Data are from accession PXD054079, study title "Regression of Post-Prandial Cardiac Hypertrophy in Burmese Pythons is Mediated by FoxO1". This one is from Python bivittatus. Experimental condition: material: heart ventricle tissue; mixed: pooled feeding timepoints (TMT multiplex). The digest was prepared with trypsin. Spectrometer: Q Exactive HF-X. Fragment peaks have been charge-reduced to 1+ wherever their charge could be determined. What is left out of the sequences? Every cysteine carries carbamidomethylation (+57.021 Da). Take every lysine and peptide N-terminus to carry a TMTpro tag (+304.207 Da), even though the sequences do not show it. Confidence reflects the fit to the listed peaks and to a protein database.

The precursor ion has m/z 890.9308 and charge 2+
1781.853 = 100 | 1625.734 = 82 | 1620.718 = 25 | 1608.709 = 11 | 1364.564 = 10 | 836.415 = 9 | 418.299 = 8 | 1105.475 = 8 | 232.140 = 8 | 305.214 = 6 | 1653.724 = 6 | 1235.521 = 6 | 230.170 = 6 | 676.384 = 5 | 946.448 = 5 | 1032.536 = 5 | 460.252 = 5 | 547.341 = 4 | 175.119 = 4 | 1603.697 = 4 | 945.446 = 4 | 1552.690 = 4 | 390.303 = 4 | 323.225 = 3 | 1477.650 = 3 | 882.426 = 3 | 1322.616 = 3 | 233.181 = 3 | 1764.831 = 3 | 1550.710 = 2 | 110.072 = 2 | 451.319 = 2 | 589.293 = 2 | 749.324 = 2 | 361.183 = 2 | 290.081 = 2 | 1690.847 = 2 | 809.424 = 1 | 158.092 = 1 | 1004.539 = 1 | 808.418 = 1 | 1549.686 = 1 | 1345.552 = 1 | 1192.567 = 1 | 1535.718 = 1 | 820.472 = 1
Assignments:
m/z 175.119: y1 +R
m/z 232.140: y2 +G
m/z 361.183: y3 +E
m/z 460.252: y4 +V
m/z 589.293: y5 +E
m/z 749.324: y6 +C
m/z 945.446: y8 +PV
m/z 1105.475: y9 +C
m/z 418.299: b1 +L
m/z 547.341: b2 +E
m/z 676.384: b3 +E
m/z 836.415: b4 +C
m/z 1032.536: b6 +PV
m/z 1192.567: b7 +C
m/z 158.092: y1-NH3
m/z 1345.552: y11-H2O
m/z 390.303: a1
m/z 808.418: a4
m/z 1004.539: a6
m/z 882.426: precursor-NH3++
m/z 305.214: cleaved tag
Best match: LEECPVCEVEGR 99%
Mods: only the fixed ones
Backbone bonds with an ion: 10 of 11
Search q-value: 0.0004
Source protein: von Willebrand factor (VWF, A0A9F2R5I8)
Protein positions: 477-488
Order not fixed by the main ion series: P5-V6